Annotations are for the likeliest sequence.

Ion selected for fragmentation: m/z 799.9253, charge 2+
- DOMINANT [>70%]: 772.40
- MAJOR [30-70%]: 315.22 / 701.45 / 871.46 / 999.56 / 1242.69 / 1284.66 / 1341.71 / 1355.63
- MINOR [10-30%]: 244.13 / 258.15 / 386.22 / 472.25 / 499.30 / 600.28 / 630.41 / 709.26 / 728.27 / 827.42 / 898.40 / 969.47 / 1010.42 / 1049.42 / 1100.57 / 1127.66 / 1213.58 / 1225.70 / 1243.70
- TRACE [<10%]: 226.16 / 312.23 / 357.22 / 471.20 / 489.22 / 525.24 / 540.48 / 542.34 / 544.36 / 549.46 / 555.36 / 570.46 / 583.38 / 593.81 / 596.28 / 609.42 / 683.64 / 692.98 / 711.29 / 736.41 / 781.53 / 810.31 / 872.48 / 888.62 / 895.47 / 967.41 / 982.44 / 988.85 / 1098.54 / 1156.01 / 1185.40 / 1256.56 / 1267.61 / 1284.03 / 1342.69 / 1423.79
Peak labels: y2 +PK = 244.13, y3 +A = 315.22, y4 +A = 386.22, y5 +L = 499.30, y6 +M = 630.41, y7 +A = 701.45, y8 +A = 772.40, y9 +V = 871.46, y10 +Q = 999.56, y11 +Q = 1127.66, y12 +D = 1242.69, y13 +V = 1341.71, b2 +AW = 258.15, b3 +V = 357.22, b4 +D = 472.25, b5 +Q = 600.28, b6 +Q = 728.27, b7 +V = 827.42, b8 +A = 898.40, b9 +A = 969.47, b10 +M = 1100.57, b11 +L = 1213.58, b12 +A = 1284.66, b13 +A = 1355.63, y2-H2O = 226.16, y10-NH3 = 982.44, y12-NH3 = 1225.70, b5-NH3 = 583.38, b6-NH3 = 711.29, b7-NH3 = 810.31, b12-NH3 = 1267.61, y9+i = 872.48, y12+i = 1243.70, y13+i = 1342.69
Assignment: AWVDQQVAAMLAAPK (prob. 99%)
PTMs: none; Monoisotopic mass: 1597.8286 Da; Intensity explained: 80%; Cleavages seen: 12 of 14; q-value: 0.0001; Observed mass: 1597.836 Da; Residues whose order the peaks leave open: A1-W2, P14-K15

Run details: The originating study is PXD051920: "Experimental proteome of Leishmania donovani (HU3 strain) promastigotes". The origin of the sample is Leishmania donovani. Conditions of this sample: strain: HU3; material: promastigote cells; time: mid-logarithmic growth phase; medium: RPMI with 10% fetal bovine serum and hemin. Cleaved with trypsin. Instrument | LTQ Orbitrap Velos. Fragment tolerance: 0.5 m/z.